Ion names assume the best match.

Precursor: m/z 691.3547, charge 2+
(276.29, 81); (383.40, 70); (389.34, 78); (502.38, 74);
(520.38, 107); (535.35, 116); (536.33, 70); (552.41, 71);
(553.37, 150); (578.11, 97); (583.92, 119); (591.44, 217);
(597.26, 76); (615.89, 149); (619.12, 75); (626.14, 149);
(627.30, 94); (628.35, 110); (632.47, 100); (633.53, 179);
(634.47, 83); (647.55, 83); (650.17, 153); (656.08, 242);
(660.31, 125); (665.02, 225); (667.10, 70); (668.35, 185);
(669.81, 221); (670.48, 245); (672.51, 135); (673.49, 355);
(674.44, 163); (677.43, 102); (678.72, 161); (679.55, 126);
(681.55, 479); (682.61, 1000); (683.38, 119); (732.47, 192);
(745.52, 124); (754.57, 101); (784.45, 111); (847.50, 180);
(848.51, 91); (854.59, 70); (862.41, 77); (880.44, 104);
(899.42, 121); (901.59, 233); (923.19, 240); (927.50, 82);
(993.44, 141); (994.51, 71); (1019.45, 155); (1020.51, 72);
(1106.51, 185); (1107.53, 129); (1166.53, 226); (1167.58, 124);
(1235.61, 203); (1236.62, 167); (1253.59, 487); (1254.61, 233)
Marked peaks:
276.29  y2 +EK
389.34  y3 +L
502.38  y4 +L
732.47  y6 +VM
847.50  y7 +D
1019.45  y9 +GD
1166.53  y10 +F
583.92  y10(2+)
1253.59  y11 +S
535.35  b5
650.17  b6 +D
880.44  b8 +VM
993.44  b9 +L
1106.51  b10 +L
1235.61  b11 +E
862.41  b8-18
682.61  prec-18(2+)
848.51  y7 isotope
994.51  b9 isotope
1020.51  y9 isotope
1107.53  b10 isotope
1167.58  y10 isotope
1236.62  b11 isotope
1254.61  y11 isotope
Candidate sequences:
* KSFGDDVMLLEK 99%
PTMs: none
Theoretical neutral mass: 1380.6959 Da
Error: -0.8 ppm
Matched intensity: 43%
Bonds covered: 9 of 11
Precursor neutral mass: 1380.695 Da
Stretches of unproven order: G4-D5, V7-M8

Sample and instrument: Sampled organism(s): Magallana gigas. Sample details: material: gill mitochondria; extract: phosphoprotein-enriched mitochondrial proteins. Digestion enzyme: trypsin. Expect fragment mass errors of up to 0.5 m/z.